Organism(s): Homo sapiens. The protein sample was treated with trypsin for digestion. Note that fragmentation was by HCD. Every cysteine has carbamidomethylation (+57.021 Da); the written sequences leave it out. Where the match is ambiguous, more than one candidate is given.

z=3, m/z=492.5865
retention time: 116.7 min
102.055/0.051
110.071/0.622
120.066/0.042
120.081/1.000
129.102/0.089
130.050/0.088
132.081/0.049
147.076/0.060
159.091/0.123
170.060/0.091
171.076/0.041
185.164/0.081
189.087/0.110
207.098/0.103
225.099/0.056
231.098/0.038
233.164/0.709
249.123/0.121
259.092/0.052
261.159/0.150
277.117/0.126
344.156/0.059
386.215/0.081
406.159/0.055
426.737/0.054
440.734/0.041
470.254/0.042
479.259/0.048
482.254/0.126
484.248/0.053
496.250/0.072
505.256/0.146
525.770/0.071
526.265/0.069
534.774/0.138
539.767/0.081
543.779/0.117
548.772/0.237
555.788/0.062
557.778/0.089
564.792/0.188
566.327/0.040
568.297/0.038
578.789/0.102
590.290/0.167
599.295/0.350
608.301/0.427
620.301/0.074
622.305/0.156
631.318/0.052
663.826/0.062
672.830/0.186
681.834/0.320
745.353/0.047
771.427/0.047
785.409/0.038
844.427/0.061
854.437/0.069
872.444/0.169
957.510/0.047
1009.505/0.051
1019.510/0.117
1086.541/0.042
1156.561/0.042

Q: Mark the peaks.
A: 120.066 = y1 | 207.098 = y2 | 344.156 = y3 | 745.353 = y7 | 844.427 = y8 | 957.510 = y9 | 479.259 = y9++ | 1086.541 = y10 | 543.779 = y10++ | 608.301 = y11++ | 681.834 = y12++ | 261.159 = b2 | 102.055 = y1-H2O | 189.087 = y2-H2O | 470.254 = y9-H2O++ | 534.774 = y10-H2O++ | 599.295 = y11-H2O++ | 672.830 = y12-H2O++ | 233.164 = a2 | 225.099 = internal SH | 231.098 = internal EE-CO | 249.123 = internal FE-CO | 259.092 = internal EE | 277.117 = internal FE | 406.159 = internal FEE | 110.071 = Imm-H | 120.081 = Imm-F

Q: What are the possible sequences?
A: LFEELVRASSHST
Chance of being right: 0.99

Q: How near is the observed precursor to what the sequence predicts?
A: The error is -2.7 ppm, given a calculated m/z of 492.5878.

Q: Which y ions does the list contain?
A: y1, y2, y3, y7, y8, y9, y10, y11 and y12.

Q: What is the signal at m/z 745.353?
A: What appears at m/z 745.353 is y7, namely the last 7 residues (RASSHST), charge 1+.

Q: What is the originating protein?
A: Isoform M1 of Pyruvate kinase PKM (PKM, P14618-2), residues 394 to 406.